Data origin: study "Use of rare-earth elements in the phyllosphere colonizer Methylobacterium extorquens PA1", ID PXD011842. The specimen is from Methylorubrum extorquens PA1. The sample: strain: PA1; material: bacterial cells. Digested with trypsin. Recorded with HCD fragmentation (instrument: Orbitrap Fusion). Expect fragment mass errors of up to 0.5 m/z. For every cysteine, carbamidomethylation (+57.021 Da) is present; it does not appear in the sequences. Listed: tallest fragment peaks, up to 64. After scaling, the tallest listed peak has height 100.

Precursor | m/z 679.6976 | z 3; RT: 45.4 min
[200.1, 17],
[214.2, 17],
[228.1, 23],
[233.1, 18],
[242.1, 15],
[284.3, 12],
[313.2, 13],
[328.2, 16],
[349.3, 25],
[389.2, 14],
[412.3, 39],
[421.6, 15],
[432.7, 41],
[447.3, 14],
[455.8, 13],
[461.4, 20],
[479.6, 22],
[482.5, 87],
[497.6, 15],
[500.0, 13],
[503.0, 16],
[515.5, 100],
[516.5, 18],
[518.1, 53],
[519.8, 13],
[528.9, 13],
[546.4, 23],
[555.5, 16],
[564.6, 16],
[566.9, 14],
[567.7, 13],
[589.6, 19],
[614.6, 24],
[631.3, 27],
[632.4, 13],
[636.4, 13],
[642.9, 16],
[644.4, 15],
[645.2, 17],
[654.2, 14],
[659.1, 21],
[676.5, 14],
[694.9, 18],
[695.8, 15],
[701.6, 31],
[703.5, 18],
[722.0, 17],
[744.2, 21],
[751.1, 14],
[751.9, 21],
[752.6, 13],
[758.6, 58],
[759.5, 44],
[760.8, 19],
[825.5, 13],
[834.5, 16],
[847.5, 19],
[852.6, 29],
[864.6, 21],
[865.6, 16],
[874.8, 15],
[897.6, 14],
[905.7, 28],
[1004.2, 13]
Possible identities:
* ERPGDPVIVAGSTGSVPATAR, probability 99%
Mods: none
Elemental formula: C86H145N27O30
Calculated mass: 2036.0651 Da
Error: +2.9 ppm
Bond coverage: 9 of 20
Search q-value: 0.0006
Precursor neutral mass: 2036.071 Da
Peaks accounted for:
[200.1, 17] [none],
[214.2, 17] [none],
[228.1, 23] [none],
[233.1, 18] [none],
[242.1, 15] [none],
[284.3, 12] [none],
[313.2, 13] [none],
[328.2, 16] [none],
[349.3, 25] [none],
[389.2, 14] [none],
[412.3, 39] [a4],
[421.6, 15] [none],
[432.7, 41] [none],
[447.3, 14] [none],
[455.8, 13] [none],
[461.4, 20] [none],
[479.6, 22] [none],
[482.5, 87] [b9²⁺],
[497.6, 15] [none],
[500.0, 13] [none],
[503.0, 16] [none],
[515.5, 100] [y5],
[516.5, 18] [y5 13C],
[518.1, 53] [b10²⁺],
[519.8, 13] [none],
[528.9, 13] [none],
[546.4, 23] [b11²⁺],
[555.5, 16] [b5],
[564.6, 16] [none],
[566.9, 14] [none],
[567.7, 13] [none],
[589.6, 19] [none],
[614.6, 24] [y6],
[631.3, 27] [none],
[632.4, 13] [none],
[636.4, 13] [none],
[642.9, 16] [none],
[644.4, 15] [none],
[645.2, 17] [none],
[654.2, 14] [none],
[659.1, 21] [none],
[676.5, 14] [none],
[694.9, 18] [none],
[695.8, 15] [none],
[701.6, 31] [y7],
[703.5, 18] [none],
[722.0, 17] [none],
[744.2, 21] [none],
[751.1, 14] [none],
[751.9, 21] [none],
[752.6, 13] [none],
[758.6, 58] [y8],
[759.5, 44] [none],
[760.8, 19] [none],
[825.5, 13] [none],
[834.5, 16] [none],
[847.5, 19] [none],
[852.6, 29] [none],
[864.6, 21] [b8],
[865.6, 16] [none],
[874.8, 15] [none],
[897.6, 14] [none],
[905.7, 28] [none],
[1004.2, 13] [none]